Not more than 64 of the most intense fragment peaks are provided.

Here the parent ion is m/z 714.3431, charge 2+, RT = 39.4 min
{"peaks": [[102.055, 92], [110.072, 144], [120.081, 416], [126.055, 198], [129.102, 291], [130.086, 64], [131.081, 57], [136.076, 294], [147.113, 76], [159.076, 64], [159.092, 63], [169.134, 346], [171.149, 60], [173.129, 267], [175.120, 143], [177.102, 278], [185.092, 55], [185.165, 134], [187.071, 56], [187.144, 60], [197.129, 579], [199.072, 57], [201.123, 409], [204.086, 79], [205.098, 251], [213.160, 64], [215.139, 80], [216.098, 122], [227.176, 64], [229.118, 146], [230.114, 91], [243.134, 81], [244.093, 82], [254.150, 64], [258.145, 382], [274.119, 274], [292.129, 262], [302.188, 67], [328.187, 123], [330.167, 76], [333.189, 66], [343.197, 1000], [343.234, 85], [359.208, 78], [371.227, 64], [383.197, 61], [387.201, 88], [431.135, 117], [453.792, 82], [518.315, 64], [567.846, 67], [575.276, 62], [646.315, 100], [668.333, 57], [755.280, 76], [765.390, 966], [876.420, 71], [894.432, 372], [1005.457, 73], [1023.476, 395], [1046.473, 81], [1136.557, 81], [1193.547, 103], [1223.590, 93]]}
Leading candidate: GFSLEEPTSFASR, probability 99%
Mods: none | Formula: C63H94N16O22 | Calculated monoisotopic mass: 1426.6729 Da | Precursor error: -0.8 ppm | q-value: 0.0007 | Protein match: ATP-dependent molecular chaperone HSC82 (HSC82, P15108) | Protein positions: 651-663 | Organism: Saccharomyces cerevisiae | Precursor neutral mass: 1426.672 Da | Termini: one end was not made by the enzyme | Residues the ladder does not order: G1-F2, T8-F10, A11-S12
Interpreted peaks: imm. E 102.055, imm. F 120.081, y1 175.120, a2 177.102, b2 205.098, b3-H2O 274.119, b3 292.129, internal SLE 330.167, y3 333.189, y7++ 383.197, b4-H2O 387.201, y6 668.333, y7 765.390, y8-H2O 876.420, y8 894.432, y9-H2O 1005.457, y9 1023.476, y10 1136.557, y11 1223.590

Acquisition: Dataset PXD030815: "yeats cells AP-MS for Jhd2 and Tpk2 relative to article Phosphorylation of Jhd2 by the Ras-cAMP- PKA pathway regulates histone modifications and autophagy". The sample under study is from Saccharomyces cerevisiae. Recorded for this sample: material: affinity-purified protein complexes from cell lysate; medium: YPD rich medium; time: grown to OD600 1.0; extract: anti-FLAG or IgG bead affinity purification, on-bead trypsin digest. The protease here was trypsin. The instrument was Q Exactive HF, and the fragmentation method was HCD.